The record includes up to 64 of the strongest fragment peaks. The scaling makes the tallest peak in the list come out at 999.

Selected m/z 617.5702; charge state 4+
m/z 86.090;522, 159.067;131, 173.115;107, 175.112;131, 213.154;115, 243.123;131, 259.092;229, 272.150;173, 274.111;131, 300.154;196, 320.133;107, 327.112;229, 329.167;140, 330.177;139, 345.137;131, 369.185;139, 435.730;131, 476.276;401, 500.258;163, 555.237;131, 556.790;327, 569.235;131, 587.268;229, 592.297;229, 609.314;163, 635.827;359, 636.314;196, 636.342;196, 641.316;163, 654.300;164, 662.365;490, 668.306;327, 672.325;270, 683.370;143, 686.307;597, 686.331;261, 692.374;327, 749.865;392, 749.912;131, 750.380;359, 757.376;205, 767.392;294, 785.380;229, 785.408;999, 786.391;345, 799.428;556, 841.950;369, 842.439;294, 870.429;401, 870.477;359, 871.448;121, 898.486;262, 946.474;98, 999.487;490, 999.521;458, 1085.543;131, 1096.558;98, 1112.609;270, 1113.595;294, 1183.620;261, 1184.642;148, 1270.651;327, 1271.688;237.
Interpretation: LSQEEVVLADLSALEAHWSTLR, probability 0.99
Modifications: none
Molecular formula: C109H175N29O36
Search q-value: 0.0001
Stretches of unproven order: L1-E5, A9-D10, S19-R22
Peak assignments:
ion	m/z
int. LAD	300.154
y7^2+	435.730
y4	476.276
y8^2+	500.258
y9^2+	556.790
b5	587.268
y11^2+	635.827
y5	662.365
y12-18^2+	683.370
b6	686.331
y12^2+	692.374
b7-18	767.392
b7	785.408
y6	799.428
y15^2+	841.950
b8	898.486
y8	999.487
y10	1183.620
y11	1270.651

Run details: Organism(s): Homo sapiens. Proteolysis was carried out with trypsin. The experiment used TripleTOF 5600 as its mass spectrometer.